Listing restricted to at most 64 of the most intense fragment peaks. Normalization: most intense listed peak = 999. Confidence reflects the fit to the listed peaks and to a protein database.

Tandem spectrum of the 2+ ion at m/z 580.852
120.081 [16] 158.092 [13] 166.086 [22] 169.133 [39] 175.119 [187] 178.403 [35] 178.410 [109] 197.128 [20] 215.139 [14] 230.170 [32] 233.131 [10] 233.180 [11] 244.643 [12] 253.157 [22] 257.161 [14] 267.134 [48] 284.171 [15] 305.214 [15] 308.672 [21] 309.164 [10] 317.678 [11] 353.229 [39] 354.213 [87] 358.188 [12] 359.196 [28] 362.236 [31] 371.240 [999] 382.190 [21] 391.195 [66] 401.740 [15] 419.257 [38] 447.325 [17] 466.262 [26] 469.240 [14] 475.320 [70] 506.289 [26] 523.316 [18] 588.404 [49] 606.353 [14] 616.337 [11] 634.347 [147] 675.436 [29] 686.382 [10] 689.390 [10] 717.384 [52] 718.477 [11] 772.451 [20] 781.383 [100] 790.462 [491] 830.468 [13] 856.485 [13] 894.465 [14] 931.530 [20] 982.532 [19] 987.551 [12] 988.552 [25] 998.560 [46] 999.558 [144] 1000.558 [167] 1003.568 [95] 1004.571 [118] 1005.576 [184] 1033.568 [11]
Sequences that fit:
- [TMTpro]-GLLSDPVR - 0.99
Explained intensity: 53% | Source protein: GPI-anchor transamidase component GPAA1 (GPAA1, O43292) | Residues: 2-9 | Taxon: Homo sapiens | Precursor neutral mass: 1159.689 Da | Residues whose order the peaks leave open: P6-V7
Marked peaks: 371.240 [y3], 790.462 [b5], 175.119 [y1], 354.213 [y3-NH3], 475.320 [b2], 588.404 [b3], 169.133 [int PV-CO], 353.229 [y3-H2O], 362.236 [b1], 675.436 [b4], 197.128 [int PV], 772.451 [b5-H2O], 447.325 [a2], 305.214 [cleaved tag], 469.240 [y4-NH3], 257.161 [y2-NH3], 158.092 [y1-NH3], 686.382 [y6]

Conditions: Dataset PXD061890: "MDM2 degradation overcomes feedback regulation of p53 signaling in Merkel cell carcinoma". This sample is of Homo sapiens origin. Proteolytic enzyme: trypsin. The instrument in this experiment was Orbitrap Fusion Lumos; ions were fragmented by HCD.